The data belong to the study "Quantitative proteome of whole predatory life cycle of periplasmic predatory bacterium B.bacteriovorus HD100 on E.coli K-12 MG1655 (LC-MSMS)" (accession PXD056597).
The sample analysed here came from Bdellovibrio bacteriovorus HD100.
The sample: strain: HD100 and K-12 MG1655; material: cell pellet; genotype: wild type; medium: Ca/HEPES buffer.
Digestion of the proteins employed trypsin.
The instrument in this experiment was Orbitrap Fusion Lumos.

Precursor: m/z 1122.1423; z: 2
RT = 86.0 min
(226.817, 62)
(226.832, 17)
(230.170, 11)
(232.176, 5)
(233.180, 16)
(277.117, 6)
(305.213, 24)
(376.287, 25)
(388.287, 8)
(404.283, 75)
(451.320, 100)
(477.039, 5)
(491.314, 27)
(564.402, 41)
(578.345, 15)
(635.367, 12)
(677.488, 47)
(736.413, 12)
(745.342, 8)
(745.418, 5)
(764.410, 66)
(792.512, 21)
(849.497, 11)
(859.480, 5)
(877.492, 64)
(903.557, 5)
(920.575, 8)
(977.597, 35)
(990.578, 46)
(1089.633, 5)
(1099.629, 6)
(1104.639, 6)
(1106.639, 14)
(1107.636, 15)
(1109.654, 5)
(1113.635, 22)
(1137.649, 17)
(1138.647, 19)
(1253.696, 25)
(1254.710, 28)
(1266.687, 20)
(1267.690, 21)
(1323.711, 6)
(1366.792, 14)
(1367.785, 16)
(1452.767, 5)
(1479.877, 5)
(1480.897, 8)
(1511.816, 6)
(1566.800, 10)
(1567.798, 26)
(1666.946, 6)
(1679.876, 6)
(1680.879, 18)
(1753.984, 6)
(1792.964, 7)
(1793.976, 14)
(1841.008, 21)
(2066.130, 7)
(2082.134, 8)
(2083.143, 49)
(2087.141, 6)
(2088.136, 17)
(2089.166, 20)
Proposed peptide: [TMTpro]-VSSGEILFEGQDLLK[TMTpro]
Chance of being right: 0.99
Chemical formula: C89[13C]14H169N19[15N]4O31
Calculated mass: 2242.2706 Da
Explained intensity: 69%
Bonds covered: 14 of 14
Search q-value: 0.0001
Source protein: ABC-type dipeptide transport system, ATPase component (dppD, Q6MNM5)
Position in protein: 66-80
Taxon: Bdellovibrio bacteriovorus
Observed mass: 2242.270 Da
Fragment matches: 277.117 [int FE]; 305.213 [cleaved tag]; 376.287 [a1]; 404.283 [b1]; 451.320 [y1]; 491.314 [b2]; 564.402 [y2]; 578.345 [b3]; 635.367 [b4]; 677.488 [y3]; 736.413 [a5]; 764.410 [b5]; 792.512 [y4]; 849.497 [a6]; 859.480 [b6-H2O]; 877.492 [b6]; 903.557 [y5-NH3]; 920.575 [y5]; 977.597 [y6]; 990.578 [b7]; 1106.639 [y7]; 1107.636 [y7 iso1]; 1109.654 [a8]; 1113.635 [parent-NH3²⁺]; 1137.649 [b8]; 1138.647 [b8 iso1]; 1253.696 [y8]; 1266.687 [b9]; 1267.690 [b9 iso1]; 1323.711 [b10]; 1366.792 [y9]; 1367.785 [y9 iso1]; 1479.877 [y10]; 1566.800 [b12]; 1679.876 [b13]; 1792.964 [b14]; 1793.976 [b14 iso1]